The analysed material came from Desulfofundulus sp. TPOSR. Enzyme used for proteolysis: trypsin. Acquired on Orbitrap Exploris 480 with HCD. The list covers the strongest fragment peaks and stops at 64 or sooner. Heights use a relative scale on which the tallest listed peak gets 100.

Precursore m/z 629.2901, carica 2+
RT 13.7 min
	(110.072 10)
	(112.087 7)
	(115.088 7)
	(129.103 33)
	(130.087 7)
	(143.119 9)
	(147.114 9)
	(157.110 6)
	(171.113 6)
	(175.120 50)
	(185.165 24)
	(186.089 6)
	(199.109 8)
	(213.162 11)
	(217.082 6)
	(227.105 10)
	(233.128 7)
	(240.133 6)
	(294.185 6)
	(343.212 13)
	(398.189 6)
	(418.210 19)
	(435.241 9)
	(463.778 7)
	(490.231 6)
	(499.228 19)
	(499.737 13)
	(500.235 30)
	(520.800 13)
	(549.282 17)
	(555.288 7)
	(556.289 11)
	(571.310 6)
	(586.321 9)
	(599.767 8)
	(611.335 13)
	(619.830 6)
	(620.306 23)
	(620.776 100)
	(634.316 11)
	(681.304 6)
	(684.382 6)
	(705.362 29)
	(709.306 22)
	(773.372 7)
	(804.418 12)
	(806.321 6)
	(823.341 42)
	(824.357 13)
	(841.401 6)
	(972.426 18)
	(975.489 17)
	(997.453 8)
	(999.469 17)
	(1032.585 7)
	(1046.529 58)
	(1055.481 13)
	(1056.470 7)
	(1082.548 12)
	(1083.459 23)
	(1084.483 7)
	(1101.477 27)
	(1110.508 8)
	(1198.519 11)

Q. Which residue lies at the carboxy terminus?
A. Arginine (R).

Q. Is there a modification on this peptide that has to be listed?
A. Nope.

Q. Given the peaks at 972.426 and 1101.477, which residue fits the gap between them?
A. The gap equals 129.051 and corresponds to glutamate (E), which has a residue mass of 129.043.

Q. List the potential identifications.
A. REMYENPYR, probability 99%

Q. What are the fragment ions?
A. 112.087 [immonium R-NH3] | 157.110 [y1-H2O] | 175.120 [y1] | 418.210 [y3-NH3] | 435.241 [y3] | 549.282 [y4] | 620.776 [precursor-NH3(2+)] | 681.304 [a5] | 709.306 [b5] | 806.321 [b6-NH3] | 823.341 [b6] | 824.357 [y6-NH3] | 841.401 [y6] | 972.426 [y7] | 1083.459 [b8] | 1101.477 [y8]

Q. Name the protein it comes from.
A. Acetyl-CoA carboxylase, carboxyltransferase component (SAMN02745219_00002, A0A1M6A4P3, Desulfofundulus thermosubterraneus), residues 461 to 469.